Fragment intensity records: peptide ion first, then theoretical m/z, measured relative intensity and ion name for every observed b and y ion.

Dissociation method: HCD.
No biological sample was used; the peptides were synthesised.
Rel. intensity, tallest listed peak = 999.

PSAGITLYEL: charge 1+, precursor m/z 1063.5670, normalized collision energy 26
256.129	70	b3
313.151	380	b4
424.208	100	y3
426.235	809	b5
527.282	709	b6
537.292	40	y4
638.340	170	y5
640.366	949	b7
751.424	60	y6
803.430	849	b8
808.445	30	y7
879.482	80	y8
932.472	999	b9
966.514	30	y9

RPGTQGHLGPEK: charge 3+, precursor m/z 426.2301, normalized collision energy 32
147.113	450	y1
254.161	60	b2
270.648	10	b5++
276.155	60	y2
299.159	20	b6++
311.183	40	b3
340.690	130	y6++
367.688	999	b7++
373.208	240	y3
412.230	170	b4
424.230	220	b8++
430.230	669	y4
452.741	989	b9++
501.267	80	b10++
540.289	150	b5
543.314	509	y5
560.791	70	y11++
565.789	350	b11++
597.310	749	b6
680.373	60	y6
734.369	529	b7
737.394	100	y7
847.453	140	b8
904.475	180	b9
1023.522	10	y10

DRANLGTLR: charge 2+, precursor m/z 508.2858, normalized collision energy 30
175.119	240	y1
272.135	40	b2
288.203	20	y2
314.164	10	b6++
389.251	10	y3
446.272	80	y4
450.772	999	y8++
457.215	10	b4
559.356	40	y5
570.299	20	b5
627.321	30	b6
673.399	40	y6
728.369	70	b7
744.436	110	y7
841.453	70	b8

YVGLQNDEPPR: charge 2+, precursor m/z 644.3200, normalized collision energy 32
175.119	90	y1
263.139	340	b2
272.172	70	y2
320.160	440	b3
369.224	849	y3
428.201	50	y7++
433.245	30	b4
484.743	20	y8++
498.267	370	y4
561.303	10	b5
562.788	30	y10++
613.294	120	y5
727.337	360	y6
855.396	430	y7
968.480	80	y8
1025.501	999	y9
1124.569	50	y10

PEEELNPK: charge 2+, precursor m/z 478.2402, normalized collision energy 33
147.113	509	y1
227.103	290	b2
244.166	999	y2
356.145	130	b3
358.208	240	y3
471.293	140	y4
485.188	170	b4
598.272	70	b5
600.335	130	y5
712.315	40	b6
729.378	420	y6
858.420	579	y7